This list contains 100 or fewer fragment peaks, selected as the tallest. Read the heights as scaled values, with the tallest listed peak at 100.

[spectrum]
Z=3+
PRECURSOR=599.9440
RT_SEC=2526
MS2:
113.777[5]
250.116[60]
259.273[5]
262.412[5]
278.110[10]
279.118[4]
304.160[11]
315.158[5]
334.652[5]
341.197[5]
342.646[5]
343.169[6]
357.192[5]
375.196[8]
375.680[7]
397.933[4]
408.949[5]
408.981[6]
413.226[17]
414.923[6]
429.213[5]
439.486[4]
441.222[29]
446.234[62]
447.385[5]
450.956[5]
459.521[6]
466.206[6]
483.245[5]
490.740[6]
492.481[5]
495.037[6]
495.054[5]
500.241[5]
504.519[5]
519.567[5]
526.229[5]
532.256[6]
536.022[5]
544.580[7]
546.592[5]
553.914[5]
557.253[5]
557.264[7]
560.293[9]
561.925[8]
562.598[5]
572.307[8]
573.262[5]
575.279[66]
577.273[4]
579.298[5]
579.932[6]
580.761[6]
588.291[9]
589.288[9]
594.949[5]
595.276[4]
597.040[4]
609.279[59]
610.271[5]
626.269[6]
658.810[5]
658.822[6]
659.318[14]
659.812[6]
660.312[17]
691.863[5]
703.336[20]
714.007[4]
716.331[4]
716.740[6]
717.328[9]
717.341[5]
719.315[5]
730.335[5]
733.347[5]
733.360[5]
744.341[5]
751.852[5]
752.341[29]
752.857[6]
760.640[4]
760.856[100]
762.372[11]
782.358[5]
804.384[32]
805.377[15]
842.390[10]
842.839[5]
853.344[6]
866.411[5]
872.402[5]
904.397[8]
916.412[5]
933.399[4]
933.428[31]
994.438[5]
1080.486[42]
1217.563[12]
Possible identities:
1) [+57.0215]-GYGFVHFETQEAAER (confidence 75%)
2) something else (confidence 25%)
Measured neutral mass: 1796.810 Da
Explained peaks: 304.160 y2, 375.196 y3, 446.234 y4, 575.279 y5, 703.336 y6, 804.384 y7, 933.428 y8, 1080.486 y9, 1217.563 y10, 609.279 y10++, 658.810 y11++, 760.856 y13++, 842.390 y14++, 561.925 y14+++, 278.110 b2, 994.438 b8, 357.192 y3-H2O, 429.213 y4-NH3, 557.264 y5-H2O, 343.169 y6-H2O++, 916.412 y8-NH3, 751.852 y13-H2O++, 752.341 y13-NH3++, 250.116 a2, 441.222 internal GFVH

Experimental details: The sample comes from Homo sapiens. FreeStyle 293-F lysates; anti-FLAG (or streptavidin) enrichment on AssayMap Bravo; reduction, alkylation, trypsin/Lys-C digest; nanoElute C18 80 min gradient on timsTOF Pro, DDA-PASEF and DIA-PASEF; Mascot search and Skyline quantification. Recorded for this sample: strain: FreeStyle 293-F; material: cells; treatment: vehicle (DMSO); time: 10 min. Protease for the digest: trypsin.